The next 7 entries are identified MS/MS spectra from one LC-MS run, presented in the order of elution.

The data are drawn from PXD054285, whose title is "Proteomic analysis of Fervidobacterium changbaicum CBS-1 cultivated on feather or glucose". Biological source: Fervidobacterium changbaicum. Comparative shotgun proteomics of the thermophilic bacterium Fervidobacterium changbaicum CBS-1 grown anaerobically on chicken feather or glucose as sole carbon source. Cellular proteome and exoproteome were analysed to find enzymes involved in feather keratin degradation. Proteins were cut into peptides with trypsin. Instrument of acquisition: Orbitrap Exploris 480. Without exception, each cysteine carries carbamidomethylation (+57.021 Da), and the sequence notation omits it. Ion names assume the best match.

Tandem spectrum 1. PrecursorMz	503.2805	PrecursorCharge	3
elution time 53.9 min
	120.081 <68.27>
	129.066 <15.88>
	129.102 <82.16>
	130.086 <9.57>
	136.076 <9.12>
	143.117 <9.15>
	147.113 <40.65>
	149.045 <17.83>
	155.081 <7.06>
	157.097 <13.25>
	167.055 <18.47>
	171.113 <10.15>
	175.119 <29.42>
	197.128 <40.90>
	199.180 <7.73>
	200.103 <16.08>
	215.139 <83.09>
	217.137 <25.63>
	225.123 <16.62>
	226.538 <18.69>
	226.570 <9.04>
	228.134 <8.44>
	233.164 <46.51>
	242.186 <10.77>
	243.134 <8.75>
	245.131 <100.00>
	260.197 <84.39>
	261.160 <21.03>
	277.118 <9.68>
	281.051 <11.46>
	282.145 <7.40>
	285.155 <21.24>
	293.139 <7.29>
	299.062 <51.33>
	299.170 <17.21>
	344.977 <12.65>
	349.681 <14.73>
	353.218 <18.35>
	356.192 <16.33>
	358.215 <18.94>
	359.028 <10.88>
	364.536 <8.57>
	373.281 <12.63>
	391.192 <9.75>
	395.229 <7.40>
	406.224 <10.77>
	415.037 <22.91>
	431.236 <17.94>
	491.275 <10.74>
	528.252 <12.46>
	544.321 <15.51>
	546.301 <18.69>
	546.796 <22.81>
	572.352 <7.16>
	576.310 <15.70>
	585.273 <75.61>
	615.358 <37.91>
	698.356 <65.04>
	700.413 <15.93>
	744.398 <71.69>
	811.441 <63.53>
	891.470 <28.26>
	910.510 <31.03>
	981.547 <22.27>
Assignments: 175.119: y1, 391.192: y3, 528.252: y4, 585.273: y5, 293.139: y5++, 698.356: y6, 349.681: y6++, 811.441: y7, 406.224: y7++, 910.510: y8, 981.547: y9, 491.275: y9++, 243.134: b2, 546.301: y10-H2O++, 546.796: y10-NH3++, 225.123: b2-H2O, 282.145: b3-H2O, 215.139: a2, 285.155: int. GVQ, 299.170: int. VQA, 356.192: int. GVQA
Putative peptide: EIGVQAVIIGHSER
Probability correct: 0.99
Calculated monoisotopic mass: 1506.8154 Da
Protein: Triosephosphate isomerase (tpiA, A0ABX5QTV0)
Species: Fervidobacterium changbaicum

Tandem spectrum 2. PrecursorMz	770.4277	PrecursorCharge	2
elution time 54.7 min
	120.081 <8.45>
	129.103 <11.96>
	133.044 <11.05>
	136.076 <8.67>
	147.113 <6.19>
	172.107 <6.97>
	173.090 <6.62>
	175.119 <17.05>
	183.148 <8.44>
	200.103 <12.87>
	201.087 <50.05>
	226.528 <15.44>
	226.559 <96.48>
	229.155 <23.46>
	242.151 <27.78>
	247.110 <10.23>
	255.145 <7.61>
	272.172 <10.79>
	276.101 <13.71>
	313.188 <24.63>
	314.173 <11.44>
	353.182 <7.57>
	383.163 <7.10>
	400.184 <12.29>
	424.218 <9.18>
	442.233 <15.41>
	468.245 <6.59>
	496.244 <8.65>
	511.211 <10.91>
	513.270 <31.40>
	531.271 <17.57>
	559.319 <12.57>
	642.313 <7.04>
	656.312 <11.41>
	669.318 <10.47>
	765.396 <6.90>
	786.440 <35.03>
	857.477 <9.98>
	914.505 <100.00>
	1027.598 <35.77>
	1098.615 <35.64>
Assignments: 147.113: y1, 559.319: y5, 786.440: y8, 857.477: y9, 914.505: y10, 1027.598: y11, 1098.615: y12, 201.087: b2, 314.173: b3, 442.233: b4, 513.270: b5, 129.103: y1-H2O, 229.155: y2-NH3, 424.218: b4-H2O, 496.244: b5-NH3, 173.090: a2, 172.107: int. QA-CO, 200.103: int. QA, 242.151: int. IQ, 313.188: int. IQA
Putative peptide: AEIQAIGAGAVNQAVK
Probability correct: 0.99
Calculated monoisotopic mass: 1538.8417 Da
Protein: Stage V sporulation protein S (CBS1_03795, A0ABX5QR37)
Species: Fervidobacterium changbaicum

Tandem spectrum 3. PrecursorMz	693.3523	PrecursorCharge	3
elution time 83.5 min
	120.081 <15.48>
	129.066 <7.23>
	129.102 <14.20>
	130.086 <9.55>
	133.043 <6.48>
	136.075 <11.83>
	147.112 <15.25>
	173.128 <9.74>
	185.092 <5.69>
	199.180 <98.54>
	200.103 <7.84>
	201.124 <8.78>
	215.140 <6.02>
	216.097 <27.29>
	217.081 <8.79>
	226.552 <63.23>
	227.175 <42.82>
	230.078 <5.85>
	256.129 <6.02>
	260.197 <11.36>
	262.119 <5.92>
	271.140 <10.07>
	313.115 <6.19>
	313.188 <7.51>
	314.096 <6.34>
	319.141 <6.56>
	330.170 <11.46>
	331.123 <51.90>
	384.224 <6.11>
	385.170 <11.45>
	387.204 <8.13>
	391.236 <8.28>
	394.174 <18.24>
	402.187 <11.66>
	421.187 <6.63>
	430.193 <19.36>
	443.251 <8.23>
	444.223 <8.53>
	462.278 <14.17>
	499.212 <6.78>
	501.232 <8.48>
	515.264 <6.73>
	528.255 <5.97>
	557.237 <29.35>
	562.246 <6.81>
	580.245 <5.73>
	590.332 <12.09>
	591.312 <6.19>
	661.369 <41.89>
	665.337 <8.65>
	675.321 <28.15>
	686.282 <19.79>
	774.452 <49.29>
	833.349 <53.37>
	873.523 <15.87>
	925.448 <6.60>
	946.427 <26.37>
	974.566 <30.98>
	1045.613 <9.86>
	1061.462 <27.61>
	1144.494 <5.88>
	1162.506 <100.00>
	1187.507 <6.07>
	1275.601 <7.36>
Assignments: 147.112: y1, 260.197: y2, 391.236: y3, 462.278: y4, 590.332: y5, 661.369: y6, 774.452: y7, 873.523: y8, 974.566: y9, 1045.613: y10, 216.097: b2, 331.123: b3, 430.193: b4, 501.232: b5, 129.102: y1-H2O, 130.086: y1-NH3, 313.115: b3-H2O, 314.096: b3-NH3, 1187.507: b13-H2O, 230.078: int. GDG, 271.140: int. AQA, 313.188: int. LAQ, 384.224: int. LAQA
Putative peptide: TNDVAGDGTTTATVLAQAMIK
Probability correct: 0.99
Calculated monoisotopic mass: 2077.0361 Da
Protein: Chaperonin GroEL (groL, A0ABX5QTC8)
Species: Fervidobacterium changbaicum

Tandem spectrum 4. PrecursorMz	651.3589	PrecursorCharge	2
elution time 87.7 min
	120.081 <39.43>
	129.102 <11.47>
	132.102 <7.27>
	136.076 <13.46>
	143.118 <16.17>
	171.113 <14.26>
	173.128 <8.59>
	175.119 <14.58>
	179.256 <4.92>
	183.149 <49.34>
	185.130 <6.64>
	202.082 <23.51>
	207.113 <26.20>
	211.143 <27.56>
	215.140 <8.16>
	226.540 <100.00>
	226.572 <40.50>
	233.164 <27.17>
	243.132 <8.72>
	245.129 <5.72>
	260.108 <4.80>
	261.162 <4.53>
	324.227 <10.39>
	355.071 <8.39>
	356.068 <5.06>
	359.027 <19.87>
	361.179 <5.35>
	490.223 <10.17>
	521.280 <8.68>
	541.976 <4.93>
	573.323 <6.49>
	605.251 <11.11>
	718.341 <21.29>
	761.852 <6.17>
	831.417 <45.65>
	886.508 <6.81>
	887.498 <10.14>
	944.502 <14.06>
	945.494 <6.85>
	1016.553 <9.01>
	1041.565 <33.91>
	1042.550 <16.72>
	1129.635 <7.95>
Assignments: 175.119: y1, 361.179: y3, 490.223: y4, 605.251: y5, 718.341: y6, 831.417: y7, 944.502: y8, 1041.565: y9, 521.280: y9++, 261.162: b2, 233.164: a2, 324.227: int. IPI, 120.081: imm F
Putative peptide: FIPILLDEADR
Probability correct: 0.99
Calculated monoisotopic mass: 1300.7027 Da
Protein: Energy-coupling factor transporter transmembrane protein EcfT (CBS1_01180, A0ABX5QQS6)
Species: Fervidobacterium changbaicum

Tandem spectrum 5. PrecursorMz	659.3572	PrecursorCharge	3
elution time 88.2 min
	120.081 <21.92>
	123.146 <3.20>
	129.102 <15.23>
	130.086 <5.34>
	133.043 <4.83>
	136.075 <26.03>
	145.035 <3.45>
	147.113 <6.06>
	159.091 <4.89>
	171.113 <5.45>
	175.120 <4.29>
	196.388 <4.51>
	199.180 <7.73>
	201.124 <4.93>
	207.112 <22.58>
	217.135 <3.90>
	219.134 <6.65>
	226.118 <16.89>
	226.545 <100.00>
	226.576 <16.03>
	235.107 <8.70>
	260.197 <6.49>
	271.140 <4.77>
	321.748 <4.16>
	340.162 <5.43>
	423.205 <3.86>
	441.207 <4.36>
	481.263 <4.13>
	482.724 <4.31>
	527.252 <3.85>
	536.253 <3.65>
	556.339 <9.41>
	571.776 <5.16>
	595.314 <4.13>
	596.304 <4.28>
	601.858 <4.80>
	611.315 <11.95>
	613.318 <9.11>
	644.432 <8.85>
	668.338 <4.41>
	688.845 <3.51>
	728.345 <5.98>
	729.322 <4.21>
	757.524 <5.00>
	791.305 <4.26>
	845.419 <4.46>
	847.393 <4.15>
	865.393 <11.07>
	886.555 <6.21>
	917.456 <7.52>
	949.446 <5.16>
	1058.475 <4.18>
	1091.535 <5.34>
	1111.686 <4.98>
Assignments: 147.113: y1, 260.197: y2, 644.432: y6, 757.524: y7, 886.555: y8, 1111.686: y10, 556.339: y10++, 865.393: b7, 129.102: y1-H2O, 130.086: y1-NH3, 847.393: b7-H2O, 201.124: a2, 136.075: imm Y
Putative peptide: IDDKEYTPQEISALILK
Probability correct: 0.90
Calculated monoisotopic mass: 1975.0514 Da
Protein: Chaperone protein DnaK (dnaK, A0ABX5QS20)
Species: Fervidobacterium changbaicum

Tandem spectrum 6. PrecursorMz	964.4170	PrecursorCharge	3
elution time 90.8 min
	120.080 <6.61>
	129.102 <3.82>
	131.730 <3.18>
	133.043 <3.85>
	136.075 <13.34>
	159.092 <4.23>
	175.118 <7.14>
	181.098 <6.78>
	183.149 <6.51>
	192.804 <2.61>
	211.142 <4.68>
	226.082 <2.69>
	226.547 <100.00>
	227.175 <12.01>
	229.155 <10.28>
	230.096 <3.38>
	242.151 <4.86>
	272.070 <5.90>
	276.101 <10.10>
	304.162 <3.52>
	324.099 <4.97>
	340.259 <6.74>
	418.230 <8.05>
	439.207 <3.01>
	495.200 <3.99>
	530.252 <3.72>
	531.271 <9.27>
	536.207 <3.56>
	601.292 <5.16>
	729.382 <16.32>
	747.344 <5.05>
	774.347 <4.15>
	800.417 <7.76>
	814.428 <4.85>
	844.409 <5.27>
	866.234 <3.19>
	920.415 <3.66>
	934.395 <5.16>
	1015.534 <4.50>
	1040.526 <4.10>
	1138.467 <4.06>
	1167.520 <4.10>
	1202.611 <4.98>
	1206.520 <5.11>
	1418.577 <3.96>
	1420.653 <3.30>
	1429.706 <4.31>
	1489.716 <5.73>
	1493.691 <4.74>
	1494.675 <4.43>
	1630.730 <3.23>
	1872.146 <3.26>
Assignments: 175.118: y1, 304.162: y2, 530.252: y4, 601.292: y5, 729.382: y6, 844.409: y7, 1493.691: y12, 747.344: y12++, 1167.520: y19++, 324.099: b2, 1040.526: y9-CH4SO, 536.207: int. WADY, 120.080: imm F, 133.043: imm C(cam), 136.075: imm Y, 159.092: imm W
Putative peptide: YCSFFGWADYTPYEM[Oxidation]IDKAPEER
Probability correct: 0.90
Calculated monoisotopic mass: 2890.2255 Da
Protein: Elongation factor Tu (tuf, A0ABX5QRM1)
Species: Fervidobacterium changbaicum

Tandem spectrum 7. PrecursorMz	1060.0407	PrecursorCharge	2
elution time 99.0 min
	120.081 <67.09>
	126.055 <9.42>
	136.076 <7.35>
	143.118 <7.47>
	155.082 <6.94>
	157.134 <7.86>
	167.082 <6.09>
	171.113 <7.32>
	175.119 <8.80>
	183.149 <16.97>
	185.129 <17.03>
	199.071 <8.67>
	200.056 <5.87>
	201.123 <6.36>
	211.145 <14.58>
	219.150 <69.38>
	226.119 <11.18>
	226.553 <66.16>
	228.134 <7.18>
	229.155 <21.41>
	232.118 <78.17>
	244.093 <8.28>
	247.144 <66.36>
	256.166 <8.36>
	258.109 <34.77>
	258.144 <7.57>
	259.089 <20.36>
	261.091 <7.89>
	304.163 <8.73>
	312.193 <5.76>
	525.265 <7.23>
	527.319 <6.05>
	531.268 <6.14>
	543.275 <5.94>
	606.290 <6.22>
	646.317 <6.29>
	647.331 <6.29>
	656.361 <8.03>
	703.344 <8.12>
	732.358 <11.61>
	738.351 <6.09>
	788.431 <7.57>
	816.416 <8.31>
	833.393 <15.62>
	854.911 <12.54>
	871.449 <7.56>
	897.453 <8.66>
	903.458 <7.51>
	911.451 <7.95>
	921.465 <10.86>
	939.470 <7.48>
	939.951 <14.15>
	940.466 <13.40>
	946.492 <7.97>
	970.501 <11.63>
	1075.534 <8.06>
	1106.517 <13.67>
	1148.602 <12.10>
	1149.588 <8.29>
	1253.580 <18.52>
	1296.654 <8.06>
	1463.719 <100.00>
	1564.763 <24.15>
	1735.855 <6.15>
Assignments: 175.119: y1, 304.163: y2, 647.331: y5, 833.393: y7, 946.492: y8, 1106.517: y9, 1253.580: y10, 1463.719: y12, 732.358: y12++, 1564.763: y13, 185.129: b2, 256.166: b3, 656.361: b7, 157.134: a2, 258.109: int. AEG, 312.193: int. LTP, 120.081: imm F
Putative peptide: ALAEGLTPIFCIGETLEER
Probability correct: 0.99
Calculated monoisotopic mass: 2118.0667 Da
Protein: Triosephosphate isomerase (tpiA, A0ABX5QTV0)
Species: Fervidobacterium changbaicum